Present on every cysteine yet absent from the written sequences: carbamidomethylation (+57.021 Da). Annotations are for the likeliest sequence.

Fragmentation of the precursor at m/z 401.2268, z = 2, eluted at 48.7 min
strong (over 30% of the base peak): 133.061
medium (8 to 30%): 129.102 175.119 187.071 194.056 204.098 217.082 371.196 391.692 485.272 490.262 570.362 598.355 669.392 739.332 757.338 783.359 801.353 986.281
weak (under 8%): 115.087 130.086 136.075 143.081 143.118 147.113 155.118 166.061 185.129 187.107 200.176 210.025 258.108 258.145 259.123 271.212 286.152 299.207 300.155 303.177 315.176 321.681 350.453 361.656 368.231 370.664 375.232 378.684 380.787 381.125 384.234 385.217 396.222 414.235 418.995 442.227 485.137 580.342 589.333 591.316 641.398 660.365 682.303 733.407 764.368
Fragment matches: 133.061 -> y1 | 185.129 -> AL internal | 187.071 -> y2-NH3 | 200.176 -> a2 | 204.098 -> y2 | 258.108 -> ADA internal | 271.212 -> a3 | 299.207 -> b3 | 300.155 -> y3-NH3 | 371.196 -> y4-NH3 | 396.222 -> b4-H2O | 414.235 -> b4 | 485.272 -> b5 | 570.362 -> a6 | 580.342 -> b6-H2O | 598.355 -> b6 | 641.398 -> a7 | 669.392 -> b7
Candidate: KVADALAN
Confidence: 98%
Calculated monoisotopic mass: 800.4392 Da
Specificity: one end was not made by the enzyme
Order not fixed by the main ion series: K1-A3

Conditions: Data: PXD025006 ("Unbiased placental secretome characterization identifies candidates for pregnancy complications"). The sample derives from Mus musculus. Conditioned medium separated by SDS-PAGE with in-gel trypsin digestion; cells and plasma extracted with acetonitrile (plasma also SPE), reduced, alkylated and trypsin-digested; nano LC-MS/MS on Q Exactive Orbitrap. Peptides were generated by digestion with trypsin. The data come from Q Exactive.